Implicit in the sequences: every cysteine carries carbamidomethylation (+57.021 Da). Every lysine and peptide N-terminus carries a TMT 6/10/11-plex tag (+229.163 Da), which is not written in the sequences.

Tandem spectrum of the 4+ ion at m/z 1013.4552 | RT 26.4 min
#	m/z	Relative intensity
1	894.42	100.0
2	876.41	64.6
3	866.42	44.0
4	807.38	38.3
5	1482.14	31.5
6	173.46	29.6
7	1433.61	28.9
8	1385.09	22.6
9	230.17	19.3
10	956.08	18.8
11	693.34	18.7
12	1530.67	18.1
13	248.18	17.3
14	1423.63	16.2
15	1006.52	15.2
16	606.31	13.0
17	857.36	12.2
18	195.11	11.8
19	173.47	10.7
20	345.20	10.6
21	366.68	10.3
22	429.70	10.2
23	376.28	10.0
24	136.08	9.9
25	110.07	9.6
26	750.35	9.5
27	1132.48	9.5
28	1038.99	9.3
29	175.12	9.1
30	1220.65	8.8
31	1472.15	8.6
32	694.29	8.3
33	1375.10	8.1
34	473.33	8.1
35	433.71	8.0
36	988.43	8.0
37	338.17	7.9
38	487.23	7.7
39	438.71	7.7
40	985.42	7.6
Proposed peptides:
  DFGGSGGSPPPPPSGAQQFGHGAPSEYTFQYSNCTGR and a sodium ion in place of a proton (+21.982 Da), position not fixed by the fragments 0.40
  another sequence or form 0.60
Precursor neutral mass: 4049.792 Da
Annotation: 110.07 imm H, 136.08 imm Y, 175.12 y1, 195.11 int. PP, 230.17 tag ion, 345.20 b1, 606.31 b4, 693.34 b5, 694.29 y6, 807.38 b7, 857.36 y7, 866.42 a8, 876.41 b8-H2O, 894.42 b8, 956.08 y26 3+, 985.42 y8, 988.43 y27 3+, 1132.48 y9, 1385.09 y25 2+, 1433.61 y26 2+, 1482.14 y27 2+, 1530.67 y28 2+

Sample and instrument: Sample organism: Thermochaetoides thermophila. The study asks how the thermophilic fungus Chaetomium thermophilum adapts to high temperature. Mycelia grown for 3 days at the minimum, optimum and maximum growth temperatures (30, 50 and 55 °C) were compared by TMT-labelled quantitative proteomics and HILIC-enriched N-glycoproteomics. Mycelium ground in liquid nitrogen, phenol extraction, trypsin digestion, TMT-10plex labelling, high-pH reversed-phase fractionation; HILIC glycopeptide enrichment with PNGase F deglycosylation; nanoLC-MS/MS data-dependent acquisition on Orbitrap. Conditions of this sample: strain: CGMCC 3.17990; material: mycelium; medium: CCM medium; time: 3 days growth; temperature: 30, 50 and 55 °C mixed in one TMT set; fraction: 1. Enzyme used for proteolysis: trypsin. The instrument was Q Exactive Plus, and the fragmentation method was HCD.